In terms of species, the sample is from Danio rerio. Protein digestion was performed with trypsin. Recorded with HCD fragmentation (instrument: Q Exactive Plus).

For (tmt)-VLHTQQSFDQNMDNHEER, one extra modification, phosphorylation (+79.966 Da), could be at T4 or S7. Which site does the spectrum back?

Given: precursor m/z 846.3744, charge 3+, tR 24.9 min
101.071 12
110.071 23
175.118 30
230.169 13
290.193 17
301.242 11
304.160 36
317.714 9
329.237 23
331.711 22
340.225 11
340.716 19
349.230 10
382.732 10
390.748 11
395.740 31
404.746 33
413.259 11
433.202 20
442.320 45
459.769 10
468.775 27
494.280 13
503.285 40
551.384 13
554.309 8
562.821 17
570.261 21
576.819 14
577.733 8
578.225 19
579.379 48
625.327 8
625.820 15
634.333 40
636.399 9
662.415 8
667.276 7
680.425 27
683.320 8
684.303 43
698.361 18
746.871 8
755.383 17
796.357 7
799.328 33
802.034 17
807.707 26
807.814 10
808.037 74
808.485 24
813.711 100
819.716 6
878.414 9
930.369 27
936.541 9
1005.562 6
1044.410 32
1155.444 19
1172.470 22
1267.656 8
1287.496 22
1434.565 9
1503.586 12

Site: S7. Peptide: (tmt)-VLHTQQS(ph)FDQNMDNHEER. The assignment to S7 agrees with b5²⁺ at 404.746, b6²⁺ at 468.775 and b4 at 680.425, while the assignment to T4 does not.

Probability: 0.99
Peak annotations:
813.711 parent-H3PO4³⁺
579.379 b3
442.320 b2
684.303 y5
503.285 b7-H3PO4²⁺
634.333 b9-H3PO4²⁺
304.160 y2
799.328 y6
404.746 b5²⁺
1044.410 y8
395.740 b5-H2O²⁺
175.118 y1
468.775 b6²⁺
680.425 b4
930.369 y7
808.485 b5
329.237 b1
110.071 H immonium
331.711 b4-H2O²⁺
1172.470 y9
1287.496 y10
570.261 y4
433.202 y3
340.716 b4²⁺
1155.444 y9-NH3
578.225 y9-NH3²⁺
698.361 b10-H3PO4²⁺
755.383 b11-H3PO4²⁺
290.193 b3²⁺
576.819 b8-H3PO4²⁺
230.169 whole tag
551.384 a3
101.071 Q immonium
1503.586 y12-H3PO4
301.242 a1
459.769 b6-H2O²⁺
936.541 b6
1434.565 y11
878.414 b13-H3PO4²⁺
1267.656 b9-H3PO4
683.320 b9²⁺
577.733 y9-H2O²⁺
662.415 b4-H2O
667.276 y5-NH3
1005.562 b7-H3PO4